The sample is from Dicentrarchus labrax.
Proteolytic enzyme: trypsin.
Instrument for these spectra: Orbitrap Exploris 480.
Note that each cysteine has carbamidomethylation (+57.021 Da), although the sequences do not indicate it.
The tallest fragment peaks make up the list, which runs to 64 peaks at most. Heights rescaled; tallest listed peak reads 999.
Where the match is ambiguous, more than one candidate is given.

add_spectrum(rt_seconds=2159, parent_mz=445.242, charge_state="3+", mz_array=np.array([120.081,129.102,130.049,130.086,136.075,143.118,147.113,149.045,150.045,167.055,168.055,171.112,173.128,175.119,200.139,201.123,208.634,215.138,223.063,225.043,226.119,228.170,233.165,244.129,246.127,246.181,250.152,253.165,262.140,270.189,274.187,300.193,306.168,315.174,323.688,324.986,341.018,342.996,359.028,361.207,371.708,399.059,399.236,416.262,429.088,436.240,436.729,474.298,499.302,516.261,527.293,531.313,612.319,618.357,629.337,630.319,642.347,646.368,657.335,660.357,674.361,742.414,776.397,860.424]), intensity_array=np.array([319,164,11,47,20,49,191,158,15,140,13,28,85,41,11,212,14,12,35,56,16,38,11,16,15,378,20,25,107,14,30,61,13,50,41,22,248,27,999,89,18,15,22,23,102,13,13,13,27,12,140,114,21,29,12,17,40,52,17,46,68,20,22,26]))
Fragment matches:
120.081 → F immonium
147.113 → y(1)
129.102 → y(1)-H2O
527.293 → b(4)
531.313 → y(5)
262.140 → y(2)
361.207 → y(3)
674.361 → b(5)
646.368 → a(5)
130.086 → y(1)-NH3
660.357 → y(6)
642.347 → y(6)-H2O
499.302 → a(4)
860.424 → b(7)
253.165 → b(2)-NH3
399.236 → b(3)
657.335 → b(5)-NH3
244.129 → y(2)-H2O
270.189 → b(2)
Ranking:
* IREQFEGIVDK, 99%
Mods: none; Molecular formula: C59H96N16O19; Share of listed intensity explained: 32%; Cleavages seen: 9 of 10; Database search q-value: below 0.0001